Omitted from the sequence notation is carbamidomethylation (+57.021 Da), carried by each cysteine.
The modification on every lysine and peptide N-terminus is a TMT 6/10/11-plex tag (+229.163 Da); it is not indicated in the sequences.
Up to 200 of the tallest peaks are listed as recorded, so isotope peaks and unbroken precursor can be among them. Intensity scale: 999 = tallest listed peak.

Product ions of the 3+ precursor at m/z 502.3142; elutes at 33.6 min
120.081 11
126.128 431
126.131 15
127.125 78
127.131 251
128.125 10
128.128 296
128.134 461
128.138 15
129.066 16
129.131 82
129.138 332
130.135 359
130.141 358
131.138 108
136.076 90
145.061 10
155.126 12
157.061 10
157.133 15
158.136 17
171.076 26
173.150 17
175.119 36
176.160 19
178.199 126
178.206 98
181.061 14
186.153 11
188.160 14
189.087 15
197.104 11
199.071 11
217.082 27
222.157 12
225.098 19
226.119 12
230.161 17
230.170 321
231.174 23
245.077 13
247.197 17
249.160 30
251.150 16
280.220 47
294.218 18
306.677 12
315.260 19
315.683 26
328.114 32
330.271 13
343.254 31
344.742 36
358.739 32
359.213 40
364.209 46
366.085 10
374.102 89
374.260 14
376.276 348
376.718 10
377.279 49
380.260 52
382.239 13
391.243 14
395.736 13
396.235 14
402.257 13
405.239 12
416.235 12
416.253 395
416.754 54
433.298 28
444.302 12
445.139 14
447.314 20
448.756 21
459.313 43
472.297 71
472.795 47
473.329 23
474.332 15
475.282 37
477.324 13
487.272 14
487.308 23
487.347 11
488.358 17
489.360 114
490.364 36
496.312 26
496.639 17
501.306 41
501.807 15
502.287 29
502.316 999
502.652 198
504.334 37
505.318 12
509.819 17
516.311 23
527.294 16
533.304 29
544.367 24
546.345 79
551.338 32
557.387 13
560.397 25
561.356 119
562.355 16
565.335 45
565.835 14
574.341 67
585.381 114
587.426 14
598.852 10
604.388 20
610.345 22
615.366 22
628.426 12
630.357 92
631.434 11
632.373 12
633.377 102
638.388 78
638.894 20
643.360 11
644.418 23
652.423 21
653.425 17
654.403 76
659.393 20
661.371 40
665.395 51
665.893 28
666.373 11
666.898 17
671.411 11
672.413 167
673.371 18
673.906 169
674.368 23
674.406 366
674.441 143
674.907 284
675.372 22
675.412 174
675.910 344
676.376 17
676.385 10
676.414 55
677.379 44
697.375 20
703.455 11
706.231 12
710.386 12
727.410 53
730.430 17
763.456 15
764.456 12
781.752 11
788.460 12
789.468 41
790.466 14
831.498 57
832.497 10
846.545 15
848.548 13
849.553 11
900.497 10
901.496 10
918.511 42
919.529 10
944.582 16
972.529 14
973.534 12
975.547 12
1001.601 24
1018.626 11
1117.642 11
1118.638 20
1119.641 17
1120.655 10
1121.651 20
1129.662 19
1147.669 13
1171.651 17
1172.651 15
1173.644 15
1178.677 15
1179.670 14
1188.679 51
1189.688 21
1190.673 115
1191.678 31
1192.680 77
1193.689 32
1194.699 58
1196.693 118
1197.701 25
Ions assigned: y1 +K at 376.28 | y2 +Q at 504.33 | y3 +G at 561.36 | y4 +L at 674.44 | y5 +D at 789.47 | y6 +E at 918.51 | b1 +K at 587.43 | b1 2+ at 294.22 | b2 2+ +E at 358.74 | b3 +D at 831.50 | b3 2+ at 416.25 | b4 +L at 944.58 | b5 +G at 1001.60 | b6 +Q at 1129.66 | b6 2+ at 565.34 | y2-NH3 at 487.31 | y6-H2O at 900.50 | prec-H2O 3+ at 496.31 | prec-NH3 3+ at 496.64 | prec 3+ at 502.32 | intact tag at 230.17 | tag reporter at 126.13 | tag reporter at 126.13 | tag reporter at 127.13 | tag reporter at 127.13 | tag reporter at 128.13 | tag reporter at 128.13 | tag reporter at 128.13 | tag reporter at 128.14 | tag reporter at 129.13 | tag reporter at 129.14 | tag reporter at 130.14 | tag reporter at 130.14 | tag reporter at 131.14 | intact tag iso1 at 231.17 | y1 iso1 at 377.28 | b3 2+ iso1 at 416.75 | prec 3+ iso1 at 502.65 | y3 iso1 at 562.36 | b6 2+ iso1 at 565.84 | y5 iso1 at 790.47 | b3 iso1 at 832.50 | y6-H2O iso1 at 901.50
Suggested sequence: KEDLGQK (99%)
Elemental formula: C58[13C]12H120N13[15N]3O19
Error: -1.4 ppm
Species: Mus musculus
Observed mass: 1503.921 Da

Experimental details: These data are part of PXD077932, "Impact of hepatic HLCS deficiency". In terms of species, the sample is from Mus musculus. Conditions of this sample: run type: fraction series; material: liver; genotype: Hlcs floxed; time: 24 h fasted; tmt mix: eGFP-injected control and iCre-injected Hlcs liver knockout; fraction: 6. The proteins had been digested by trypsin. The measurements used Orbitrap Fusion Lumos as the mass spectrometer and HCD for fragmentation.